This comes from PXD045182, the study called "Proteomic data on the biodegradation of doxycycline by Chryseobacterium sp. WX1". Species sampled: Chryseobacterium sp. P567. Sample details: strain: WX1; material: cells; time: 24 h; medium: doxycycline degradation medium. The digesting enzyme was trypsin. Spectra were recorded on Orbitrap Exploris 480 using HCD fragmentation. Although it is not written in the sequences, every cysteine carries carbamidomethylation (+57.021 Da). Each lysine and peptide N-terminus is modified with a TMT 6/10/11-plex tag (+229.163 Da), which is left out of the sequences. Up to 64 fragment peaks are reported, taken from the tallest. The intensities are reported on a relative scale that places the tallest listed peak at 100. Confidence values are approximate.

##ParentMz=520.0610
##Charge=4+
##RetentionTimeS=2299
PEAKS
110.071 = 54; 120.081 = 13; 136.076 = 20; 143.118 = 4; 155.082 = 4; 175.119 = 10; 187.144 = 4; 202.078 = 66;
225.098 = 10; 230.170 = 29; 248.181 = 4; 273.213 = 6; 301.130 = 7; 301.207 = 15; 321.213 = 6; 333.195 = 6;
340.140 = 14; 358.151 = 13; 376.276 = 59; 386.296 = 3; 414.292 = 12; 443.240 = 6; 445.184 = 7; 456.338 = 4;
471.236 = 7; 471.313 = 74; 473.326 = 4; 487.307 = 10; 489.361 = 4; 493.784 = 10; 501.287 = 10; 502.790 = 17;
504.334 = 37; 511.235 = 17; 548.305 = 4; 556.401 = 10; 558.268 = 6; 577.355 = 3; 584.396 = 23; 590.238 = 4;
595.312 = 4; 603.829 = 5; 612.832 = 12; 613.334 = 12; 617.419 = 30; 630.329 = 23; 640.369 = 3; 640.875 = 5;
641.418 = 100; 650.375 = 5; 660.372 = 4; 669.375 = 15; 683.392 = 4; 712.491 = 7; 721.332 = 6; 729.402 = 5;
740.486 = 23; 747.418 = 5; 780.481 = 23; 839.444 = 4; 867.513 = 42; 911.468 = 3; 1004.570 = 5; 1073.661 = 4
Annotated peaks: y1 = 376.28; y2 = 504.33; y3 = 617.42; y4 = 780.48; y5 = 867.51; y6 = 1004.57; y6(2+) = 502.79; y8(2+) = 612.83; y9(2+) = 669.38; y11(2+) = 747.42; b1 = 301.21; b2 = 414.29; b3 = 471.31; b4 = 584.40; b5 = 641.42; b6 = 740.49; b9 = 1073.66; y2-NH3 = 487.31; y6-H2O(2+) = 493.78; y8-H2O(2+) = 603.83; y9-H2O(2+) = 660.37; b11-H2O(2+) = 640.37; a1 = 273.21; a2 = 386.30; a4 = 556.40; a6 = 712.49; internal-HS = 225.10; internal-YH = 301.13; internal-GYH = 358.15; internal-GYHS = 445.18; internal-LGYH = 471.24; imm. H = 110.07; imm. Y = 136.08; tag ion = 230.17; y8(2+) isotope = 613.33; b11-H2O(2+) isotope = 640.88
Matches:
1) ALGLGVLGYHSYLQK | near certain, 99%
Molecular formula: C92[13C]8H159N21[15N]2O24 | Theoretical neutral mass: 2076.2137 Da | Explained intensity: 74% | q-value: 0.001 | Observed mass: 2076.215 Da | Stretches of unproven order: G8-Y9